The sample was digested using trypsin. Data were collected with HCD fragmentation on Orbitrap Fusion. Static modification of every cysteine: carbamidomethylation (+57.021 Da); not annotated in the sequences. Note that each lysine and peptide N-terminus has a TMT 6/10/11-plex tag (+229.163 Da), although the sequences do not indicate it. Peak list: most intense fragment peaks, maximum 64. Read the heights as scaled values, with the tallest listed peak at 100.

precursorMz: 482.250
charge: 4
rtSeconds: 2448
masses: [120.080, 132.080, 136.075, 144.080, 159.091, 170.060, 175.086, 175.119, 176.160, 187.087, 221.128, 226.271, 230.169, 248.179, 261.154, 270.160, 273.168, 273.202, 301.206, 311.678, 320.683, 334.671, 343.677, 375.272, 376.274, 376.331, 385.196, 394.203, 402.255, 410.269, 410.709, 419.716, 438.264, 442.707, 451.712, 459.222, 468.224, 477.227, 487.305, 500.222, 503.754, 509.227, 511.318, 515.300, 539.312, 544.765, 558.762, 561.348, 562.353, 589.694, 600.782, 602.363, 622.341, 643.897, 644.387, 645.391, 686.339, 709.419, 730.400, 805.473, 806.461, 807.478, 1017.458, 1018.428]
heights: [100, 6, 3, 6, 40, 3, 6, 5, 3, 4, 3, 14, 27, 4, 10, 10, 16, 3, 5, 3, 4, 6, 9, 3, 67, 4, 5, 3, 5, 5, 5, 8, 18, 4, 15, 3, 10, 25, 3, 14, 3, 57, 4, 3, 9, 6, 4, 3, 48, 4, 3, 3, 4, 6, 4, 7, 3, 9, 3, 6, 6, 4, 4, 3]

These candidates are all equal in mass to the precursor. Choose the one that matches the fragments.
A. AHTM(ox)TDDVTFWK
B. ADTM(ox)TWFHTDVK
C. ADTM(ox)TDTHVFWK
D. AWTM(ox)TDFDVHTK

Candidate A: AHTM(ox)TDDVTFWK. The b and y ion matches total 12 for A, 2 for B, 4 for C and 2 for D.

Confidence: 99%
Matched peaks:
imm. F	120.080
y(1)	376.274
b(7)²⁺	509.227
y(2)	562.353
imm. W	159.091
tag ion	230.169
b(2)	438.264
y(2)-NH3²⁺	273.168
b(6)²⁺	451.712
b(7)-H2O²⁺	500.222
b(3)²⁺	270.160
b(3)-H2O²⁺	261.154
y(3)	709.419
b(4)²⁺	343.677
b(3)	539.312
b(4)-H2O²⁺	334.671
b(1)	301.206
b(5)-H2O²⁺	385.196
a(2)	410.269
b(6)-H2O²⁺	442.707
b(8)²⁺	558.762
a(3)	511.318
b(5)²⁺	394.203